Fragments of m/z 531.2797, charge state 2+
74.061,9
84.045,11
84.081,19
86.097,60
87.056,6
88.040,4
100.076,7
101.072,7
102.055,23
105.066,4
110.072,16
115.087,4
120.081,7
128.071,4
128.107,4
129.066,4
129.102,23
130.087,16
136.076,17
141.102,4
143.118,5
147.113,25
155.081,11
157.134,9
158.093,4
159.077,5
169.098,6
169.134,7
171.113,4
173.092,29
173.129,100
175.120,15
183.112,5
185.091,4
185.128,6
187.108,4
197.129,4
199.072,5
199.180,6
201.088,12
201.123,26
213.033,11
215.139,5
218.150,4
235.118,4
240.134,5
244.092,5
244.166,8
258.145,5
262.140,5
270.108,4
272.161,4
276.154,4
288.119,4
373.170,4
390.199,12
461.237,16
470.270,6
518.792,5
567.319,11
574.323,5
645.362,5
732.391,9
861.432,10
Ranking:
* SIESAIANEK 0.99
PTMs: none
Calculated monoisotopic mass: 1060.5401 Da
Matched intensity: 61%
Bond coverage: 8 of 9
From protein: Mitochondrial proton/calcium exchanger protein (letm-1, Q9XVM0)
Location: 412-421
Organism: Caenorhabditis elegans
Neutral mass: 1060.545 Da
Residues whose order the peaks leave open: S1-I2
Peak annotations: 147.113 [y1], 276.154 [y2], 390.199 [y3], 461.237 [y4], 574.323 [y5], 645.362 [y6], 732.391 [y7], 861.432 [y8], 201.123 [b2], 129.102 [y1-H2O], 130.087 [y1-NH3], 258.145 [y2-H2O], 373.170 [y3-NH3], 183.112 [b2-H2O], 173.129 [a2], 157.134 [int(AI-CO)], 159.077 [int(SA)], 185.128 [int(AI)], 244.092 [int(NE)], 270.108 [int(ESA-H2O)], 272.161 [int(SAI)], 288.119 [int(ESA)], 84.045 [immonium E-H2O], 84.081 [immonium K-NH3], 86.097 [immonium L/I], 87.056 [immonium N], 102.055 [immonium E]

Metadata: Species listed for the study: Caenorhabditis elegans and Homo sapiens. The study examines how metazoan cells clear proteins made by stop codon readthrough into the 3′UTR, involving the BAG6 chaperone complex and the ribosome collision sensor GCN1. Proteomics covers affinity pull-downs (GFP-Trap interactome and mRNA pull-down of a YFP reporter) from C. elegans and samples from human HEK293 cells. Digest: trypsin. The mass spectrometer used was Q Exactive HF, with HCD as the fragmentation method.